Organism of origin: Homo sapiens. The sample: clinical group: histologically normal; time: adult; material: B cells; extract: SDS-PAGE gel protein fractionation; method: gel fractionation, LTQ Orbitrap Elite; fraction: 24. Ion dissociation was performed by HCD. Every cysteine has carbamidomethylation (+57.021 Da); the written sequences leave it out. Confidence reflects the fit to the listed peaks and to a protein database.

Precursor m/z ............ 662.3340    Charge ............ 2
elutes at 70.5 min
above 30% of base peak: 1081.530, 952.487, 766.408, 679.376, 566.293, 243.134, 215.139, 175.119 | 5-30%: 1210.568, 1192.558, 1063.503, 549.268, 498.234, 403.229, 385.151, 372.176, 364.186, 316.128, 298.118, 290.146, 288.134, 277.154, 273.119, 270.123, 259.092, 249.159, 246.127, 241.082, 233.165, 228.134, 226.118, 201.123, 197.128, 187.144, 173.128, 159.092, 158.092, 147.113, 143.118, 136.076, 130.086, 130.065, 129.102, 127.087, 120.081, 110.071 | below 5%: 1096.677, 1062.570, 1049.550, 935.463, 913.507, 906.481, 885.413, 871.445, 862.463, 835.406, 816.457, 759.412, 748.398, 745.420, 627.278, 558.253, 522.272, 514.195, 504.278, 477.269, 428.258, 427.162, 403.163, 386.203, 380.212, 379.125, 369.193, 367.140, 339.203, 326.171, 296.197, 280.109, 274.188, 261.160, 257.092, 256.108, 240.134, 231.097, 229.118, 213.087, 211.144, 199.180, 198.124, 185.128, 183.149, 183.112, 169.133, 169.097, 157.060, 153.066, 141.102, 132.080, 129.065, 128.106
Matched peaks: y1 = 175.119 | y2 = 290.146 | y3 = 403.229 | y4 = 566.293 | y5 = 679.376 | y6 = 766.408 | y7 = 952.487 | y8 = 1081.530 | y9 = 1210.568 | b2 = 243.134 | b3 = 372.176 | b4 = 558.253 | y1-NH3 = 158.092 | y2-NH3 = 273.119 | y3-NH3 = 386.203 | y4-NH3 = 549.268 | y6-H2O = 748.398 | y7-NH3 = 935.463 | y9-H2O = 1192.558 | b5-H2O = 627.278 | a2 = 215.139 | SI-CO internal = 173.128 | SI-H2O internal = 183.112 | SI internal = 201.123 | ID internal = 229.118 | EE-CO internal = 231.097 | EE-H2O internal = 241.082 | IY-CO internal = 249.159 | EE internal = 259.092 | IY internal = 277.154 | EW-CO internal = 288.134 | EW-H2O internal = 298.118 | EW internal = 316.128 | SIY internal = 364.186 | EWS-H2O internal = 385.151 | EWS internal = 403.163 | SIYI internal = 477.269 | imm Y = 136.076 | imm W = 159.092
Best candidate: LEEWSIYIDR
Chance of being right: 99%
PTMs: none; Chemical formula: C61H90N14O19; Bonds covered: 9 of 9; From protein: DNA-dependent protein kinase catalytic subunit (PRKDC, P78527); Position in protein: 773-782; Organism: Homo sapiens; Precursor neutral mass: 1322.653 Da; Stretches of unproven order: none